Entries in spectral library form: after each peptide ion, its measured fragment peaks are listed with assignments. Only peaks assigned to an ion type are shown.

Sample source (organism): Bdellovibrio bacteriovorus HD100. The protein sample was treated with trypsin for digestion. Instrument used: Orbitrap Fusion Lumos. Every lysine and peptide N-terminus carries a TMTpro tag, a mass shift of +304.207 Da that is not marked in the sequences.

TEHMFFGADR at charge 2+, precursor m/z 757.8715
175.119 = 7191 y(1), 273.119 = 1091 y(2)-NH3, 305.214 = 1515 intact tag, 361.181 = 776 y(3), 391.162 = 665 int FGAD,
406.262 = 3260 b(1), 416.173 = 774 int HMF, 418.204 = 2346 y(4), 475.740 = 3439 b(5)++, 507.311 = 937 a(2),
535.308 = 3375 b(2), 548.245 = 873 y(5)-NH3, 549.271 = 1038 b(6)++, 565.271 = 1636 y(5), 577.783 = 1237 b(7)++,
644.367 = 1545 a(3), 670.819 = 737 b(9)++, 672.363 = 5988 b(3), 712.339 = 2713 y(6), 748.869 = 1536 precursor-H2O++,
775.409 = 786 a(4), 803.405 = 3309 b(4), 843.383 = 3350 y(7), 922.480 = 625 a(5), 950.474 = 1792 b(5),
980.439 = 10000 y(8), 1092.465 = 729 y(9)-NH3, 1097.537 = 866 b(6), 1109.478 = 2914 y(9), 1340.608 = 5387 b(9)
Match probability: 99%

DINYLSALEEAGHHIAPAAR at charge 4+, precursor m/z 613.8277
136.075 = 4592 imm(Y), 175.118 = 484 y(1), 272.160 = 351 int LSA, 305.213 = 3241 intact tag, 414.244 = 1877 y(4),
420.240 = 2280 b(1), 436.745 = 666 y(8)++, 485.281 = 3027 y(5), 500.772 = 791 y(10)++, 533.323 = 1765 b(2),
565.296 = 955 y(11)++, 598.364 = 2358 y(6), 629.815 = 1558 y(12)++, 647.366 = 10000 b(3), 686.357 = 1311 y(13)++,
721.875 = 827 y(14)++, 722.377 = 894 y(14)++ isotope, 735.423 = 3180 y(7), 765.391 = 3250 y(15)++, 782.434 = 1102 a(4),
810.428 = 4312 b(4), 821.934 = 499 y(16)++, 872.482 = 509 y(8), 929.503 = 1257 y(9), 1000.539 = 724 y(10),
1129.586 = 753 y(11), 1258.629 = 478 y(12)
Match probability: 99%

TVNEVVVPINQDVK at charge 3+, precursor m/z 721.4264
183.149 = 1445 int PI-CO, 211.144 = 891 int PI, 226.082 = 291 int NE-H2O, 228.135 = 151 int IN, 243.108 = 547 int NQ,
244.092 = 429 int NE, 305.213 = 330 intact tag, 325.186 = 1076 int PIN, 358.135 = 576 int NQD, 406.261 = 977 b(1),
451.319 = 5449 y(1), 453.244 = 533 int PINQ, 505.329 = 1447 b(2), 550.387 = 3145 y(2), 550.817 = 482 y(7)-NH3++,
559.329 = 1910 y(7)++, 568.271 = 970 int PINQD, 608.863 = 363 y(8)++, 619.372 = 2090 b(3), 647.404 = 111 y(3)-H2O,
665.414 = 2812 y(3), 667.341 = 339 int PINQDV, 748.414 = 10000 b(4), 776.445 = 411 y(4)-NH3, 793.471 = 1170 y(4),
819.488 = 786 a(5), 830.459 = 182 b(5)-NH3, 847.482 = 7476 b(5), 890.488 = 435 y(5)-NH3, 907.515 = 2257 y(5),
918.555 = 263 a(6), 929.528 = 161 b(6)-NH3, 946.551 = 5381 b(6), 1017.627 = 224 a(7), 1020.601 = 403 y(6),
1028.596 = 154 b(7)-NH3, 1045.619 = 2720 b(7), 1099.642 = 155 y(7)-H2O, 1100.629 = 508 y(7)-NH3, 1117.651 = 3223 y(7),
1216.713 = 183 y(8)
Match probability: 99%